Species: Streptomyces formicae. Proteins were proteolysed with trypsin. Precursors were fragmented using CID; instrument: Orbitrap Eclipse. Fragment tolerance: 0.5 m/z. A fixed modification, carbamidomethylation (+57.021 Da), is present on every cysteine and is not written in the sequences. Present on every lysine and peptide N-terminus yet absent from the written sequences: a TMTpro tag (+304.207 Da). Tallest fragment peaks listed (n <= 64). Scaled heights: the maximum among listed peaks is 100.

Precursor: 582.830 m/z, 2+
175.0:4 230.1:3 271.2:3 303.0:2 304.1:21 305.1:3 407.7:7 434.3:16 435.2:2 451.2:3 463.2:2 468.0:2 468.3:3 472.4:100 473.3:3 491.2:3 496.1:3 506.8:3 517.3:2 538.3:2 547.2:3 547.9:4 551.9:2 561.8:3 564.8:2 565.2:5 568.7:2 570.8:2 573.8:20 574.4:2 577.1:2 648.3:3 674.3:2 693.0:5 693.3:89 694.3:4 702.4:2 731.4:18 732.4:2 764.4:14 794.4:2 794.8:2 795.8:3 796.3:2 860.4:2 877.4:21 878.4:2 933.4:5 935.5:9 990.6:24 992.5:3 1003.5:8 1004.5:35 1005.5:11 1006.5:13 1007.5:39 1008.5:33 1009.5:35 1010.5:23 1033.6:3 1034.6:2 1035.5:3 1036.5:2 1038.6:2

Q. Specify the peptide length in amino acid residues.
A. It has 8 residues.

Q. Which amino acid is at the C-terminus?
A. R = arginine.

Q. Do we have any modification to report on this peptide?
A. None.

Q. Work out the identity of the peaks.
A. 175.0 -> y1 +R | 472.4 -> y4 +ALL | 731.4 -> y7 +GSD | 434.3 -> b1 +E | 491.2 -> b2 +G | 693.3 -> b4 +SD | 764.4 -> b5 +A | 877.4 -> b6 +L | 990.6 -> b7 +L | 271.2 -> y2-17 | 573.8 -> prec-18(2+) | 435.2 -> b1 13C | 694.3 -> b4 13C | 732.4 -> y7 13C | 878.4 -> b6 13C

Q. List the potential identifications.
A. EGSDALLR
Probability: 99%

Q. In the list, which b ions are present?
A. b1, b2, b4, b5, b6 and b7.

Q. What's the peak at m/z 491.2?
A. Ion b2 is the peak at m/z 491.2: the first 2 residues (EG), charge 1+.

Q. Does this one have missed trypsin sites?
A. Count: 0.

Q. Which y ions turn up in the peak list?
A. y1, y4 and y7.